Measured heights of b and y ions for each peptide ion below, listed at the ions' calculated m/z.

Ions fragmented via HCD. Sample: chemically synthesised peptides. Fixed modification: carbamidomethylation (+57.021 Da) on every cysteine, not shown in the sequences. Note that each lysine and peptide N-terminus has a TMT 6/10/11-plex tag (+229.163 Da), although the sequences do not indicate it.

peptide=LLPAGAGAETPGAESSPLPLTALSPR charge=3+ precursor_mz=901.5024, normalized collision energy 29
-----
175.119;0.08 y(1)
272.172;0.24 y(2)
343.254;0.08 b(1)
359.204;0.16 y(3)
427.758;0.05 y(8)^2
456.338;0.25 b(2)
472.288;0.05 y(4)
532.827;0.04 y(10)^2
543.325;0.08 y(5)
576.343;0.02 y(11)^2
624.428;0.08 b(4)
644.373;0.10 y(6)
681.450;0.13 b(5)
752.487;0.20 b(6)
757.457;0.03 y(7)
796.936;0.33 y(16)^2
809.508;0.24 b(7)
847.460;0.08 y(17)^2
854.509;0.49 y(8)
880.545;0.26 b(8)
967.594;0.05 y(9)
1009.588;0.45 b(9)
1064.646;1.00 y(10)
1110.636;0.91 b(10)
1151.678;0.23 y(11)
1238.710;0.35 y(12)
1264.710;0.03 b(12)
1335.747;0.06 b(13)
1367.753;0.18 y(13)
1438.790;0.04 y(14)
1464.790;0.03 b(14)
1495.812;0.08 y(15)
1551.822;0.03 b(15)
1592.864;0.37 y(16)
1638.854;0.06 b(16)
1848.990;0.03 b(18)
-----

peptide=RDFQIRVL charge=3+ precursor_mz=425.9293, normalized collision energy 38
-----
132.102;0.20 y(1)
193.639;0.23 b(1)^2
231.170;0.10 y(2)
251.153;0.82 b(2)^2
324.687;0.11 b(3)^2
386.271;0.05 b(1)
387.271;0.51 y(3)
388.716;1.00 b(4)^2
445.258;0.42 b(5)^2
445.758;0.20 y(7)^2
500.355;0.57 y(4)
501.298;0.21 b(2)
628.414;0.27 y(5)
648.367;0.19 b(3)
775.482;0.32 y(6)
889.509;0.07 b(5)
890.509;0.11 y(7)
-----

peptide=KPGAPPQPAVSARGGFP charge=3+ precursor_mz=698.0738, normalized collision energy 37
-----
116.071;0.11 y(1)
263.139;0.02 y(2)
294.218;0.17 b(1)^2
342.744;0.02 b(2)^2
371.255;0.15 b(3)^2
406.773;1.00 b(4)^2
455.300;0.53 b(5)^2
479.759;0.06 y(10)^2
503.826;0.03 b(6)^2
567.855;0.56 b(7)^2
587.428;0.51 b(1)
592.315;0.04 y(12)^2
604.320;0.04 y(6)
616.382;0.02 b(8)^2
640.841;0.36 y(13)^2
651.900;0.07 b(9)^2
676.359;0.02 y(14)^2
691.352;0.19 y(7)
701.435;0.03 b(10)^2
741.502;0.10 b(3)
780.469;0.03 b(12)^2
790.421;0.15 y(8)
812.539;0.39 b(4)
861.458;0.23 y(9)
958.510;1.00 y(10)
1086.569;0.09 y(11)
1134.703;0.04 b(7)
1183.622;0.24 y(12)
1280.675;0.09 y(13)
1408.733;0.01 y(15)
1505.786;0.04 y(16)
-----

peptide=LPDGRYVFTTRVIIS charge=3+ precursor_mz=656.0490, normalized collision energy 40
-----
106.050;0.02 y(1)
219.134;0.08 y(2)
343.254;0.68 b(1)
384.732;0.18 b(5)^2
440.307;0.02 b(2)
466.264;0.04 b(6)^2
515.798;0.08 b(7)^2
555.334;1.00 b(3)
589.332;0.10 b(8)^2
612.355;0.07 b(4)
688.435;0.04 y(6)
690.380;0.07 b(10)^2
706.406;0.95 y(12)^2
789.483;0.12 y(7)
812.446;0.13 y(14)^2
936.551;0.20 y(8)
1035.620;0.10 y(9)
1198.683;0.09 y(10)
-----